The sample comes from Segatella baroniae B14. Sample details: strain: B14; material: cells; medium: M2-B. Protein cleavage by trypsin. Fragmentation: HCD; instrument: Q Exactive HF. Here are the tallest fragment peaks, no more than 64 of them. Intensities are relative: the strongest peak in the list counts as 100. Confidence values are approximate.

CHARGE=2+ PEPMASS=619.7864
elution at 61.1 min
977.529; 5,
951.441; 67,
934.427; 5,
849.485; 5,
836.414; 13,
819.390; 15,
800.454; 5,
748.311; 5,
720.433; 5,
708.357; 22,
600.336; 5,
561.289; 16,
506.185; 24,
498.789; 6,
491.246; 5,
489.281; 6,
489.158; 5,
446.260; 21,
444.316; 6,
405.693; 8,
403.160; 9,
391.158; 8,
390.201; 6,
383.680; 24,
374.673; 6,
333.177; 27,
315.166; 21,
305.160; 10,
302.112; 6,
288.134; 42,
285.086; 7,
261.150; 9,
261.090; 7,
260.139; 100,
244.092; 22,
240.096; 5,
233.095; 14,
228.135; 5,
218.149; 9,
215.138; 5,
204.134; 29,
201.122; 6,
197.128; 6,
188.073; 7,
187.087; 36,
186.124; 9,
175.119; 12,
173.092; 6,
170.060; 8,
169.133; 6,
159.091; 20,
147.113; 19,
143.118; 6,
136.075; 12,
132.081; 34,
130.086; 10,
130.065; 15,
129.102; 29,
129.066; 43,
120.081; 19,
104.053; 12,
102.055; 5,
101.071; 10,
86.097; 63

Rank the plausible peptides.
1) TWDQFDIEGK	very strong, 99%

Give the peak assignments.
86.097 [L/I immonium], 101.071 [Q immonium], 102.055 [E immonium], 120.081 [F immonium], 129.102 [y1-H2O], 130.086 [y1-NH3], 147.113 [y1], 159.091 [W immonium], 186.124 [y2-H2O], 204.134 [y2], 244.092 [internal DQ], 260.139 [a2], 288.134 [b2], 302.112 [internal WD], 315.166 [y3-H2O], 333.177 [y3], 391.158 [internal DQF], 403.160 [b3], 446.260 [y4], 506.185 [internal DQFD], 561.289 [y5], 708.357 [y6], 819.390 [y7-NH3], 836.414 [y7], 951.441 [y8]

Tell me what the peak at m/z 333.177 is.
The ion at m/z 333.177 is y3, corresponding to the last 3 residues (EGK), charge 1+.

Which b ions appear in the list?
b2 and b3.

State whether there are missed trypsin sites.
It has none.

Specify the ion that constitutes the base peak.
m/z 260.139 is labelled a2, which refers to the first 2 residues (TW), charge 1+, minus CO.